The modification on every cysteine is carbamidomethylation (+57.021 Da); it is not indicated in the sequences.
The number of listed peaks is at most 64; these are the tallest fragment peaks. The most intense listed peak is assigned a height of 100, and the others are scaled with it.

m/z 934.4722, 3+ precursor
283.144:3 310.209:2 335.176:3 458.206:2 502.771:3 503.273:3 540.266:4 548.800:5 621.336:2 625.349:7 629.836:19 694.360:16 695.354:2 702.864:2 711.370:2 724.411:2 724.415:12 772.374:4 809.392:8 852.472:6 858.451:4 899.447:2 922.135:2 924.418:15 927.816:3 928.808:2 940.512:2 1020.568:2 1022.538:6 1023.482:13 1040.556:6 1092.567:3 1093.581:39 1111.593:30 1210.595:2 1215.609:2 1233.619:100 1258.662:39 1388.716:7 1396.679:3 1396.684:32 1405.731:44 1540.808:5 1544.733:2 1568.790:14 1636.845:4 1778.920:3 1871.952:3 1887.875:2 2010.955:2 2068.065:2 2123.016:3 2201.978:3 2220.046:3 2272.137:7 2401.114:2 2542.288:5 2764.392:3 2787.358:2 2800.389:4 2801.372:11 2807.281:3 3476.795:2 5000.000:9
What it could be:
1) HGGLFLVQSTAFFYPLVDDPYVMGK (confidence 99%)
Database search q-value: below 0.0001 | Neutral mass: 2800.395 Da | Order not shown by the fragments: H1-L6, S9-T10, P15-L16, P20-V22, M23-K25
Peak annotations: y3 (335.176); y6 (694.360); y7 (809.392); y8 (924.418); y9 (1023.482); y11 (1233.619); y12 (1396.684); y13^2+ (772.374); b6 (625.349); b7 (724.415); b8 (852.472); b10 (1040.556); b11 (1111.593); b12 (1258.662); b12^2+ (629.836); b13 (1405.731); b14 (1568.790); b16 (1778.920); y11-H2O (1215.609); y20-H2O (2272.137); y21-NH3^2+ (1210.595); b10-H2O (1022.538); b11-H2O (1093.581); b13-NH3 (1388.716); precursor-NH3^3+ (928.808); internal-FFY (458.206); internal-PLVDD (540.266)

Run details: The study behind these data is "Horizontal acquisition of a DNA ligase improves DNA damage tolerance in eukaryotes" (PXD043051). The sample is from Adineta vaga. Sample conditions: material: whole animal soluble protein extract. The digest was prepared with trypsin. Which instrument? timsTOF Pro.